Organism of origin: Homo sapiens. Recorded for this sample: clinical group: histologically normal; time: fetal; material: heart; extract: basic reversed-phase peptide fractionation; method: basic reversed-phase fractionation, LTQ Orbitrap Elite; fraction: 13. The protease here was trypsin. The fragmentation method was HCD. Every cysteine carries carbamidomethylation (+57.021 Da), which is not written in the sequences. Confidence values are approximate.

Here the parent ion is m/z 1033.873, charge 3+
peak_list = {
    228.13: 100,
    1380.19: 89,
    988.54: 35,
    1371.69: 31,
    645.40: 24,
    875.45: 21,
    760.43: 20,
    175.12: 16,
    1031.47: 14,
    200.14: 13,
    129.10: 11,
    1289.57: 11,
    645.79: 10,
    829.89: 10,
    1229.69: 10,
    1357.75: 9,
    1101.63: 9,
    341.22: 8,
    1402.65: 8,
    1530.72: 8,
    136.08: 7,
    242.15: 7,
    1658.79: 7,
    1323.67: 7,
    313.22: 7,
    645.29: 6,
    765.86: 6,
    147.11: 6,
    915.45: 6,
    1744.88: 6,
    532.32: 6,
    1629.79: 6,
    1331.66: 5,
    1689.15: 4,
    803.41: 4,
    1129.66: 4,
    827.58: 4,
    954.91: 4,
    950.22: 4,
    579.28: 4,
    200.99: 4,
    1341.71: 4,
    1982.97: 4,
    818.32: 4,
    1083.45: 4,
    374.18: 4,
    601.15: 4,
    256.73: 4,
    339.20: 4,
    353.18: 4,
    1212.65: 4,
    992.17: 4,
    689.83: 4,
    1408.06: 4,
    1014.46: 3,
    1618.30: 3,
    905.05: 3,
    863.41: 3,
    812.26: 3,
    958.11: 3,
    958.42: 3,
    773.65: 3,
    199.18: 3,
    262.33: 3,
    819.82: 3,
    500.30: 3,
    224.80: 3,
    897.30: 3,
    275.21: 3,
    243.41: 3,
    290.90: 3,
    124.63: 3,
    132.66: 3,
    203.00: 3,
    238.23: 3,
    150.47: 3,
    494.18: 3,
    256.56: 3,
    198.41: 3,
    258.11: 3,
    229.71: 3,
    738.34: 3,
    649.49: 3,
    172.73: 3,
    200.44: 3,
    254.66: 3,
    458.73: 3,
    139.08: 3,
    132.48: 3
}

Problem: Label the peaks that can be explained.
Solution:
m/z 175.12: y1 +R
m/z 532.32: y4 +QTK
m/z 645.40: y5 +I
m/z 760.43: y6 +D
m/z 875.45: y7 +D
m/z 988.54: y8 +L
m/z 1101.63: y9 +I
m/z 1229.69: y10 +Q
m/z 1357.75: y11 +Q
m/z 1331.66: y22^2
m/z 1380.19: y23^2 +P
m/z 228.13: b2 +[Carbamyl]-AL
m/z 341.22: b3 +I
m/z 1371.69: b12
m/z 1629.79: b14 +EE
m/z 1212.65: y10-NH3
m/z 863.41: b15-NH3^2
m/z 200.14: a2
m/z 313.22: a3
m/z 242.15: int LQ

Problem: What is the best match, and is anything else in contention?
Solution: [Carbamyl]-ALIPSLEGRFEDEELQQILDDIQTKR (99%)

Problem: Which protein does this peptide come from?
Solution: DNA-directed RNA polymerase II subunit RPB4 (POLR2D, O15514), residues 113 to 138.

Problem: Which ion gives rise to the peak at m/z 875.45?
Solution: For m/z 875.45, the assignment is y7: the last 7 residues (DDIQTKR), charge 1+.

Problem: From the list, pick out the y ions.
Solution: y1, y4, y5, y6, y7, y8, y9, y10, y11, y22 and y23.

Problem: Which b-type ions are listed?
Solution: b2, b3, b12 and b14.